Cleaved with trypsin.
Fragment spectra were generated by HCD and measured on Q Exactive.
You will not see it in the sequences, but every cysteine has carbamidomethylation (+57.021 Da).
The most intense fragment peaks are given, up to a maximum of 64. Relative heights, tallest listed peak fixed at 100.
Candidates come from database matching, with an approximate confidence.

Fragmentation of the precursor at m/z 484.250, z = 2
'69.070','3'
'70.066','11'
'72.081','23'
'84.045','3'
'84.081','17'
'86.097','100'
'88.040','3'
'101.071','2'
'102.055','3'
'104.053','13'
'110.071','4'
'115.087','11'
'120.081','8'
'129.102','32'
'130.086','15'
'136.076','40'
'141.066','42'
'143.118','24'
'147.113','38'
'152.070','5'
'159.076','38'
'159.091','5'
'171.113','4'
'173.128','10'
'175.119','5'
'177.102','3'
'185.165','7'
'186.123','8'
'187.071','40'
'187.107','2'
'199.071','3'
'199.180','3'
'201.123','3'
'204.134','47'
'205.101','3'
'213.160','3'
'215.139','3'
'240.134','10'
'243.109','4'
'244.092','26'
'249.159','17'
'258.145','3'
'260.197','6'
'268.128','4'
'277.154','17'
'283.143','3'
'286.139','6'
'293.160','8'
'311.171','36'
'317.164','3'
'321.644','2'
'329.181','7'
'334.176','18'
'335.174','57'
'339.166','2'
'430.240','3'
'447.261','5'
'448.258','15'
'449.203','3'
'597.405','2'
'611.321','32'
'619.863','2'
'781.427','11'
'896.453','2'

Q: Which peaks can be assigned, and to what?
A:
- imm(L/I), 86.097
- y3+, 335.174
- y2+, 204.134
- imm(Y), 136.076
- b2+, 187.071
- a2+, 159.076
- y1+, 147.113
- y1-H2O+, 129.102
- y5+, 611.321
- b3+, 244.092
- int(GI-CO), 143.118
- int(GIY), 334.176
- imm(K-NH3), 84.081
- int(IY-CO), 249.159
- int(IY), 277.154
- y4+, 448.258
- y1-NH3+, 130.086
- imm(M), 104.053
- y7+, 781.427
- y2-H2O+, 186.123
- int(DGI), 286.139
- int(GIYI), 447.261
- int(GI), 171.113
- int(DGIY), 449.203
- imm(D), 88.040
- y3-H2O+, 317.164
- y8+, 896.453
- y2-NH3+, 187.107
- b4-H2O+, 339.166

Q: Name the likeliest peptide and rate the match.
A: ADGIYIMGK (high, 99%)

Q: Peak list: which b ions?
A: b2 and b3.